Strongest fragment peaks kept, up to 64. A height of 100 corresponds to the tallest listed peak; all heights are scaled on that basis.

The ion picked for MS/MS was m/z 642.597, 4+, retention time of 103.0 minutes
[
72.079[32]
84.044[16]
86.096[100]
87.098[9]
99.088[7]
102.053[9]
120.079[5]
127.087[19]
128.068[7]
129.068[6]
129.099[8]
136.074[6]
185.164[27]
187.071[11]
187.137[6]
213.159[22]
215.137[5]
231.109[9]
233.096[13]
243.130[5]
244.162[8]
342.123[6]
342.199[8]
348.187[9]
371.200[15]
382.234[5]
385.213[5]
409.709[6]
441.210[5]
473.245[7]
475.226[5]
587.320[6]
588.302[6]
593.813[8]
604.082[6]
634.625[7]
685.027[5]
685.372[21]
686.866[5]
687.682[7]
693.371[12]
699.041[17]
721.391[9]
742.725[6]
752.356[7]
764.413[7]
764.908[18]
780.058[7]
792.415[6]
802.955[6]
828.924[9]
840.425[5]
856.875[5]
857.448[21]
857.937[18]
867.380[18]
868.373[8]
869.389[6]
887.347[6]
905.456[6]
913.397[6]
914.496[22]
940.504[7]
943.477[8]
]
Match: no peptide assigned

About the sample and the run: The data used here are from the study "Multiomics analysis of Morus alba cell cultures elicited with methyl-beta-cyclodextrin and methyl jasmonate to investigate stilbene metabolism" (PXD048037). Taxonomy: Morus alba. Recorded for this sample: material: suspension culture cells; extract: total protein, phenol extraction, tryptic digest. The peptides result from digestion with trypsin. The spectra come from 6550 iFunnel Q-TOF LC/MS, and fragmentation was by CID.